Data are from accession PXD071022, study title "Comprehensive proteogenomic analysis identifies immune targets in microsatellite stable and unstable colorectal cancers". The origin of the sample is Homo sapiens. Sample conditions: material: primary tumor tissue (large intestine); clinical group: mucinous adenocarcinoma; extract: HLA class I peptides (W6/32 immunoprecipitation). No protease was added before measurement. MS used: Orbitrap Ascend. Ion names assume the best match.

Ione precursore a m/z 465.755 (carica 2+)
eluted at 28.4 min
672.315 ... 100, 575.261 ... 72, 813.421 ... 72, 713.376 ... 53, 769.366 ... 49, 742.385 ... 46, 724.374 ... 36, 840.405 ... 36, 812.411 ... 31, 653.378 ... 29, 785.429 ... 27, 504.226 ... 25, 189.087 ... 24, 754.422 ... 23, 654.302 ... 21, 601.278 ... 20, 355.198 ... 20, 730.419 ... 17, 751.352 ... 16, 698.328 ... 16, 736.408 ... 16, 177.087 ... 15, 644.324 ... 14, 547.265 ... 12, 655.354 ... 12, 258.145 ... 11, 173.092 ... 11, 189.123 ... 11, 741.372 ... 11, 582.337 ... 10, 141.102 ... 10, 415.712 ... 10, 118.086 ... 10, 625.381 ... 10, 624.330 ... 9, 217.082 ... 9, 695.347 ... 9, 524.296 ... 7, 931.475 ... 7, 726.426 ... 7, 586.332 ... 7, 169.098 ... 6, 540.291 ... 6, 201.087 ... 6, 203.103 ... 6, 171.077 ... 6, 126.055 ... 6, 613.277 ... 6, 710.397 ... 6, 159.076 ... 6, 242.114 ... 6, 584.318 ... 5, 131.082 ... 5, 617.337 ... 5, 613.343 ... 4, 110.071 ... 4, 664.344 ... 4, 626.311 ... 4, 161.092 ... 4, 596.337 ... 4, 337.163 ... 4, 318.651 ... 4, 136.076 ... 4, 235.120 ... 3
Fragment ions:
m/z 118.086: y1 +V
m/z 189.123: y2 +A
m/z 617.337: y6
m/z 730.419: y7 +L
m/z 201.087: b2 +AE
m/z 584.318: b5 +LRN
m/z 655.354: b6 +A
m/z 742.385: b7 +S
m/z 813.421: b8 +A
m/z 258.145: y3-H2O
m/z 724.374: b7-H2O
m/z 173.092: a2
m/z 785.429: a8
Plausible peptides:
1) AELRNASAV (99%)
Modified residues: none
Chemical formula: C38H67N13O14
Monoisotopic mass: 929.4930 Da
Intensity explained: 25%
Cleavages seen: 6 of 8
Neutral mass: 929.495 Da
Order taken from the database: A1-E2, R4-N5
Further peaks fit a co-eluting peptide: SEMRAPPAA/2 at m/z 465.23, with y2 161.092, b2 217.082, y4 355.198, b4 504.226, b5 575.261, y6 582.337, b6 672.315, y7 713.376, b7 769.366, b8 840.405